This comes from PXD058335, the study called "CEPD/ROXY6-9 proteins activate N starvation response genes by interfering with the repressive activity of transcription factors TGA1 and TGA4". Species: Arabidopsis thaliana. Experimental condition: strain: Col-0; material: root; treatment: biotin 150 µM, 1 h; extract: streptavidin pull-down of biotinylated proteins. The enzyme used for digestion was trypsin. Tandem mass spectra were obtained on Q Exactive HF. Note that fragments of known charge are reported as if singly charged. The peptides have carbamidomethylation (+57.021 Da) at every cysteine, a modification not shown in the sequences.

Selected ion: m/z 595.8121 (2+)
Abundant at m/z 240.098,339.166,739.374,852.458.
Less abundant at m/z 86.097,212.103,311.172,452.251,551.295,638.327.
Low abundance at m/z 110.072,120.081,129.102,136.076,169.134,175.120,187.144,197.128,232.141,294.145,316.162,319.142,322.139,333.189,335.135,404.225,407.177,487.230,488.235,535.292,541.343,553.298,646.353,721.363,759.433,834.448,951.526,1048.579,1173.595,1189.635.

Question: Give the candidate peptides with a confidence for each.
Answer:
1. [Formyl]-NPVLTSFATGR [good, 90%]

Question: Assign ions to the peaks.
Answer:
86.097 → Imm-L/I
120.081 → Imm-F
169.134 → internal PV-CO
175.120 → y1
197.128 → internal PV
212.103 → a2
232.141 → y2
240.098 → b2
311.172 → a3
316.162 → y3-NH3
322.139 → b3-NH3
333.189 → y3
339.166 → b3
404.225 → y4
452.251 → b4
535.292 → b5-H2O
551.295 → y5
553.298 → b5
638.327 → y6
721.363 → y7-H2O
739.374 → y7
834.448 → y8-H2O
852.458 → y8
951.526 → y9
1048.579 → y10

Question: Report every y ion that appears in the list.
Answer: y1, y2, y3, y4, y5, y6, y7, y8, y9 and y10.